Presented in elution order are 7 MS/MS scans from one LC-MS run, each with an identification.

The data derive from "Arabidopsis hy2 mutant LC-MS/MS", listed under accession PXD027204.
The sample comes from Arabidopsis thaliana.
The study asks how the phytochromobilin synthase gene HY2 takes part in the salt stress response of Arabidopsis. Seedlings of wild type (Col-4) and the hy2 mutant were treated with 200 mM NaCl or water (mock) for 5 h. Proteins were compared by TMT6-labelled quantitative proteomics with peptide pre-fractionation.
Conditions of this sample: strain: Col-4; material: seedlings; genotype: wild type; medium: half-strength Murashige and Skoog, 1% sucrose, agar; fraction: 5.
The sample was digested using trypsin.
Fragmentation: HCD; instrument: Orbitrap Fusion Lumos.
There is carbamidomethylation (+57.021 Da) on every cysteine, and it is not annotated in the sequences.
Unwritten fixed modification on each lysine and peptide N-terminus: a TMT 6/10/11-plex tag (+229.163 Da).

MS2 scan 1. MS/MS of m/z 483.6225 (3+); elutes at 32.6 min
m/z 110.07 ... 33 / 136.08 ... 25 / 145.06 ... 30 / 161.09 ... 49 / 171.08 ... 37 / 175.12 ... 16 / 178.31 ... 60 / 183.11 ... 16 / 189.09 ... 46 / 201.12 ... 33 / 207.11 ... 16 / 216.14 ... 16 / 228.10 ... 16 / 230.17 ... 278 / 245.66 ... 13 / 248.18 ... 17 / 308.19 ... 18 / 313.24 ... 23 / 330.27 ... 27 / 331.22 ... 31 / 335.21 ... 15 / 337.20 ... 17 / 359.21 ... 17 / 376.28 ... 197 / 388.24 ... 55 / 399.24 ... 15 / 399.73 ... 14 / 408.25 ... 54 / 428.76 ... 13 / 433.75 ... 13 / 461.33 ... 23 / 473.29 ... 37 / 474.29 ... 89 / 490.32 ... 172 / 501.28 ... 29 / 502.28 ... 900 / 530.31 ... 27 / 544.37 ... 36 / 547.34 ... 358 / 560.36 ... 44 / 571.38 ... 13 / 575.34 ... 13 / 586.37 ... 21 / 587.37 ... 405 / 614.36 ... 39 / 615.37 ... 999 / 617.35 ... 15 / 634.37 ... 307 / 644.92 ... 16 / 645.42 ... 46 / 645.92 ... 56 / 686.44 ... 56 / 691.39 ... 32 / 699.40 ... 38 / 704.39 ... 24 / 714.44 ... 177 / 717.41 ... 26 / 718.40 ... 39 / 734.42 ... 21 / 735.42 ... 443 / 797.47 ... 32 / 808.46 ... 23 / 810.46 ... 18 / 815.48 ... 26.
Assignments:
ion	m/z
int. SG	145.06
int. TS-CO	161.09
int. TS-H2O	171.08
int. VT-H2O	183.11
int. TS	189.09
int. VT	201.12
intact tag	230.17
y2^2	245.66
b1	331.22
y5-H2O^2	359.21
y1	376.28
b2	388.24
y2-NH3	473.29
y7^2	474.29
y2	490.32
b3	502.28
y3-NH3	530.31
y3	547.34
a4	587.37
b4	615.37
y4	634.37
a5	686.44
b5	714.44
y5-H2O	717.41
y5-NH3	718.40
y5	735.42
b6-H2O	797.47
b6	815.48
What it could be:
- TGNLVTSGNK: secure, 99%
Elemental formula: C56[13C]8H111N15[15N]2O20
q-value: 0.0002

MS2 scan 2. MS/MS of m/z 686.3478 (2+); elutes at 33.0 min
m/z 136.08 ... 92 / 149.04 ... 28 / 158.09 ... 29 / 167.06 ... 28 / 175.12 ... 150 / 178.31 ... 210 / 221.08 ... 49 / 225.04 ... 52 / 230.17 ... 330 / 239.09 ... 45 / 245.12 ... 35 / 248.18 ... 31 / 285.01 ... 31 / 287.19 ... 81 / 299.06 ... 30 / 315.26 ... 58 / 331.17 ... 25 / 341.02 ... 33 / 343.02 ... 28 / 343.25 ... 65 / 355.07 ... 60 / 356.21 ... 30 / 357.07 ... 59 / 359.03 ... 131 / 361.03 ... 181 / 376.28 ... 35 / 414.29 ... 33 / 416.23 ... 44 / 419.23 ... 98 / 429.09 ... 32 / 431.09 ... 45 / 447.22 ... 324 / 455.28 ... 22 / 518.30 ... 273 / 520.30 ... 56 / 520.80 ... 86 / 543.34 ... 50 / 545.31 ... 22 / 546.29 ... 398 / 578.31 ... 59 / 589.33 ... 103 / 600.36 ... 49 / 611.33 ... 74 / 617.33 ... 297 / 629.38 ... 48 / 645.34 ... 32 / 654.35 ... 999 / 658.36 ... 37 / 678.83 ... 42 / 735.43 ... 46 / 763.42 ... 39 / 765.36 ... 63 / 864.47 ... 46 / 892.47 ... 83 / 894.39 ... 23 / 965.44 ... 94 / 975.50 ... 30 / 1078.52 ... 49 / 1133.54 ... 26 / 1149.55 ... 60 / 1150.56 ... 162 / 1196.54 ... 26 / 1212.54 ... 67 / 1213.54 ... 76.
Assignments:
ion	m/z
imm Y	136.08
y1-NH3	158.09
y1	175.12
intact tag	230.17
y2-NH3	245.12
a1	315.26
b1	343.25
b2	414.29
y4-CH4SO	416.23
b3	543.34
b4	600.36
precursor-CH4SO^2	654.35
a5	735.43
b5	763.42
y7-CH4SO	765.36
a6	864.47
b6	892.47
y9-CH4SO	965.44
b7-CH4SO	975.50
What it could be:
- IAEGYEM(+15.99)ASR: probable, 90%
Elemental formula: C55[13C]4H95N14[15N]O20S
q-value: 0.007

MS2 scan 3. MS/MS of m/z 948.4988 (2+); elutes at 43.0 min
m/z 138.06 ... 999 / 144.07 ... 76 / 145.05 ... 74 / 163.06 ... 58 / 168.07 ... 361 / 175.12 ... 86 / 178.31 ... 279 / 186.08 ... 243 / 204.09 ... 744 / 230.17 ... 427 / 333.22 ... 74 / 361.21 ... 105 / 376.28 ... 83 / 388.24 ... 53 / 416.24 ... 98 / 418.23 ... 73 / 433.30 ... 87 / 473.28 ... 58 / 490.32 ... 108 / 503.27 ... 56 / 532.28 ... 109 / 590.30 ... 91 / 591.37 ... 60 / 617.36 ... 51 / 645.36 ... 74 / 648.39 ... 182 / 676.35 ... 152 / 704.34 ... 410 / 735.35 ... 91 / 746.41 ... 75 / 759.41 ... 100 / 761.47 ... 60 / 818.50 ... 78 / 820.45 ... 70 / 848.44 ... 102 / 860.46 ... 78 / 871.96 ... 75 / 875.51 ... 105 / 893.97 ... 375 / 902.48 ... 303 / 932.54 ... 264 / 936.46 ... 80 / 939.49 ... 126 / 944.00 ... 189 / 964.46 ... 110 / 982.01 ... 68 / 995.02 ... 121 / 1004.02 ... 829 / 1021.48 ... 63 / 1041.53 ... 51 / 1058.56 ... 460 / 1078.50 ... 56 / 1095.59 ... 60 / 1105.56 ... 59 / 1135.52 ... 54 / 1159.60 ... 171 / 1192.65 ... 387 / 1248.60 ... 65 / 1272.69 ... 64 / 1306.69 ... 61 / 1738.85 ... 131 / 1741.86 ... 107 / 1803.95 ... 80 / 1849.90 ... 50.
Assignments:
ion	m/z
intact tag	230.17
y1	376.28
a2	388.24
b2	416.24
y2	433.30
y3	490.32
b3	503.27
b4	590.30
y4	591.37
y5	648.39
a5	676.35
b5	704.34
y6	761.47
y7	818.50
y8	875.51
y9	932.54
a7	936.46
precursor-H2O^2	939.49
b7	964.46
b8	1021.48
b9	1078.50
y10	1095.59
b10	1135.52
y11	1192.65
b11	1248.60
y12	1306.69
What it could be:
- GESSNPYGGGLGTGGK: secure, 99%
Elemental formula: C75[13C]8H132N20[15N]2O28
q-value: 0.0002

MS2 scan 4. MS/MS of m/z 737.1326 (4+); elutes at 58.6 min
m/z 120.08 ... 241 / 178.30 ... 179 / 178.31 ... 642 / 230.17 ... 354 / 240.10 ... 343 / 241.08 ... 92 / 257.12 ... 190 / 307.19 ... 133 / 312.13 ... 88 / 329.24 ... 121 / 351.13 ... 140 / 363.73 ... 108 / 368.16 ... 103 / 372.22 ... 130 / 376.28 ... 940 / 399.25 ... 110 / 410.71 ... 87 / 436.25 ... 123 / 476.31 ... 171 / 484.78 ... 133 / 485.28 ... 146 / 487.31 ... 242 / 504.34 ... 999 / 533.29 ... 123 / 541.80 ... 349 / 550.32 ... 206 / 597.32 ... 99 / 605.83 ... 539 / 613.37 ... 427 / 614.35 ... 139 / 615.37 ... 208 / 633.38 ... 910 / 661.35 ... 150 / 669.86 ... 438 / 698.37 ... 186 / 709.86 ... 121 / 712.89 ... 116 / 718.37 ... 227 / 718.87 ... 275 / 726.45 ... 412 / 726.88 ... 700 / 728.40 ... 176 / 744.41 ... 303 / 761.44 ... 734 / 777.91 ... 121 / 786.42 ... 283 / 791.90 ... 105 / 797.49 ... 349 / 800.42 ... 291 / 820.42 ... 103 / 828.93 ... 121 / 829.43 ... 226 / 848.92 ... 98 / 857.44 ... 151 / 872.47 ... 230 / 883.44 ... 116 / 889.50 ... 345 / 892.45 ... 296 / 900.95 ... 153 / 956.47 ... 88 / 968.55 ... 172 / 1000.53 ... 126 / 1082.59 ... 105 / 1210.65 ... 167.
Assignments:
ion	m/z
imm F	120.08
intact tag	230.17
int. QQ	257.12
b3^2	307.19
b1	329.24
b4^2	363.73
y4-H2O^2	372.22
y1	376.28
b5^2	399.25
y5-H2O^2	436.25
b2	476.31
b7^2	484.78
b7^2 13C	485.28
y2-NH3	487.31
y2	504.34
b8-NH3^2	533.29
b8^2	541.80
b9-NH3^2	597.32
b9^2	605.83
b3	613.37
y3-H2O	615.37
y3	633.38
b10-NH3^2	661.35
b10^2	669.86
b11^2	698.37
b12-NH3^2	718.37
b12-NH3^2 13C	718.87
b4	726.45
b12^2	726.88
y4-NH3	744.41
y4	761.44
b13-NH3^2	791.90
b5	797.49
b13^2	800.42
b14-NH3^2	820.42
b14^2	828.93
b14^2 13C	829.43
b15-NH3^2	848.92
b15^2	857.44
y5-NH3	872.47
y5	889.50
b16^2	900.95
b17-NH3^2	956.47
b7	968.55
y6-NH3	1000.53
b8	1082.59
b9	1210.65
What it could be:
- VFHLAGNNQQGGFGGSQQQQEQK: secure, 99%
Elemental formula: C121[13C]8H199N37[15N]2O40
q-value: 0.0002

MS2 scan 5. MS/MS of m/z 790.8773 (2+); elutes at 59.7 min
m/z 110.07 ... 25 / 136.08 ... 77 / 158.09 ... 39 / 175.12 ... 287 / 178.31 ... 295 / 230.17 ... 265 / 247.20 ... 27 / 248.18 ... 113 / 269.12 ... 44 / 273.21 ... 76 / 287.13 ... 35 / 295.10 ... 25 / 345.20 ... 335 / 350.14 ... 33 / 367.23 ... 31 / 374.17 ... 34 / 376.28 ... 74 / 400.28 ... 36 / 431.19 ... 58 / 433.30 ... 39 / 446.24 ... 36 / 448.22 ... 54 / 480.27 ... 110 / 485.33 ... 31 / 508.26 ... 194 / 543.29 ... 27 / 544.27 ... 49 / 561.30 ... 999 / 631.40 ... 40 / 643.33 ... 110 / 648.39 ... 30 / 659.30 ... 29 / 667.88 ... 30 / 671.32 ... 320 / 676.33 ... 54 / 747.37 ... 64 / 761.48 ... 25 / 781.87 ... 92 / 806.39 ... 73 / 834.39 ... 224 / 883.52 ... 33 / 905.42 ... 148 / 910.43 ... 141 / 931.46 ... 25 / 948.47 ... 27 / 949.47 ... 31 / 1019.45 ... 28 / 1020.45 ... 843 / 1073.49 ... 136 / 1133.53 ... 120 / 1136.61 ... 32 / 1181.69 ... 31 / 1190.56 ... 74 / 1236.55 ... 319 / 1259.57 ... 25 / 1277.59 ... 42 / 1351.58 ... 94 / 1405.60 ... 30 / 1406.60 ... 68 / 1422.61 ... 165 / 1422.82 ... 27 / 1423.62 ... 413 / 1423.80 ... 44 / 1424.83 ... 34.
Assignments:
ion	m/z
imm Y	136.08
y1-NH3	158.09
y1	175.12
intact tag	230.17
y2-NH3	287.13
b1	345.20
int. YAD	350.14
y3-NH3	374.17
y4-NH3	431.19
y4	448.22
a2	480.27
b2	508.26
y5-H2O	543.29
y5-NH3	544.27
y5	561.30
a3	643.33
y6-NH3	659.30
b3	671.32
y6	676.33
y7	747.37
precursor-H2O^2	781.87
a4	806.39
b4	834.39
b5	905.42
y8	910.43
b6	1020.45
y9	1073.49
b7	1133.53
b8	1190.56
y10	1236.55
b9	1277.59
What it could be:
- DYYYADLGSER: secure, 99%
Elemental formula: C68[13C]4H102N15[15N]O24
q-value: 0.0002

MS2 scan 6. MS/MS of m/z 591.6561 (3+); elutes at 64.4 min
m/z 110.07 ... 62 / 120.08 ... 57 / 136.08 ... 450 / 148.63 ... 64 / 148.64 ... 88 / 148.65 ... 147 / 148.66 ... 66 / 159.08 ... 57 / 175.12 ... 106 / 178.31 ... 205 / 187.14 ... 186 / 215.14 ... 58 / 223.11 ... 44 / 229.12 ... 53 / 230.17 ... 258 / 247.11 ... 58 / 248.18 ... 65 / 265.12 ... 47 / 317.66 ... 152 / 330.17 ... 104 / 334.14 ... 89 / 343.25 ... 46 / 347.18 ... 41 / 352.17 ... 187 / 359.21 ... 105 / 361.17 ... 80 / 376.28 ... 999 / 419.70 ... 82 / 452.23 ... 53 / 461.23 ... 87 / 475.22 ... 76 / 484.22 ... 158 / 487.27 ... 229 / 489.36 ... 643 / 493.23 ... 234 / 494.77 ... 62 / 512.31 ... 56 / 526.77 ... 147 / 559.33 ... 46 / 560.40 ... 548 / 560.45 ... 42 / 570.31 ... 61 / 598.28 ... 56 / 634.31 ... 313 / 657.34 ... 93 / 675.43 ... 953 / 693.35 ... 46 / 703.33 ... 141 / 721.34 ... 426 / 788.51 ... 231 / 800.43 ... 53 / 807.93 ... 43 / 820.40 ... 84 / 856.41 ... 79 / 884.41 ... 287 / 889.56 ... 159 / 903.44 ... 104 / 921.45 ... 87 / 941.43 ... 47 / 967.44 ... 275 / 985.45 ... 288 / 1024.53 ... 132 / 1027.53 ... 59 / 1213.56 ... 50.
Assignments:
ion	m/z
imm Y	136.08
int. TI-CO	187.14
int. TI	215.14
int. ID	229.12
intact tag	230.17
int. YT-H2O	247.11
int. YT	265.12
int. TID	330.17
b1	359.21
y1	376.28
b2	487.27
y2	489.36
int. YTID	493.23
y3	560.40
b3-CH4SO	570.31
b3	634.31
b4-CH4SO	657.34
y4	675.43
a4	693.35
b4-H2O	703.33
b4	721.34
y5	788.51
b5-CH4SO	820.40
a5	856.41
b5	884.41
y6	889.56
b6-CH4SO	921.45
b6-H2O	967.44
b6	985.45
b8	1213.56
What it could be:
- EQM(+15.99)SYTIDALK: secure, 99%
Elemental formula: C72[13C]8H131N15[15N]2O25S
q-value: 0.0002

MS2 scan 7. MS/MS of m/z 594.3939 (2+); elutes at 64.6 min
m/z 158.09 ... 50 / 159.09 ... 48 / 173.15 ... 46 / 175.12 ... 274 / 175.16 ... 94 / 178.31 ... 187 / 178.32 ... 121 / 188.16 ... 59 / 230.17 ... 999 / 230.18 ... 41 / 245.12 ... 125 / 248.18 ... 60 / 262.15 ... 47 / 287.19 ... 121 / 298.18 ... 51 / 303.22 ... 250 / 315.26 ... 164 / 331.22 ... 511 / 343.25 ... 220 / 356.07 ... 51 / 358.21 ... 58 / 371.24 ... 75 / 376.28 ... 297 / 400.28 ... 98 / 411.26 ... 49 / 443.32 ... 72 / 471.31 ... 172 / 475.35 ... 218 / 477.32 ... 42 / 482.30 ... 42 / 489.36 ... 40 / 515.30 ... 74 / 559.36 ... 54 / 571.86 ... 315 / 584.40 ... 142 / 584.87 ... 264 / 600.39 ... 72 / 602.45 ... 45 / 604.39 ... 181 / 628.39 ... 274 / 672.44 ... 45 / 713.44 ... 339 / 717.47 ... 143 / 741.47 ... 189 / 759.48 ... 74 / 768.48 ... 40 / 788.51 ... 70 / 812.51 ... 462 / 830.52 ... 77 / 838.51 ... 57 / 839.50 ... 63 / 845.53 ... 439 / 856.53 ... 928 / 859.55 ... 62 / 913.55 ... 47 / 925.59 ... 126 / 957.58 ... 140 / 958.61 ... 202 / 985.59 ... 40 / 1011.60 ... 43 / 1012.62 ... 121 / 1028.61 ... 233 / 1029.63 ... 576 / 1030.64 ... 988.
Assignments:
ion	m/z
intact tag	230.17
a1	315.26
b1	343.25
y1	376.28
b2	400.28
a3	443.32
b3	471.31
y2	475.35
b4	584.40
y3	604.39
b5	713.44
y4	717.47
y5	788.51
b6	812.51
y6	845.53
What it could be:
- LGALEVK: secure, 99%
Elemental formula: C49[13C]8H100N10[15N]2O14
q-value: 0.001
Probably mixed in: TPSILALSR, 2+, precursor 593.87. Ions: y1 175.12, y2 262.15, b3 515.30, y5 559.36, b4 628.39, y6 672.44, b5 741.47, y7 759.48, y8 856.53, b7 925.59, b8 1012.62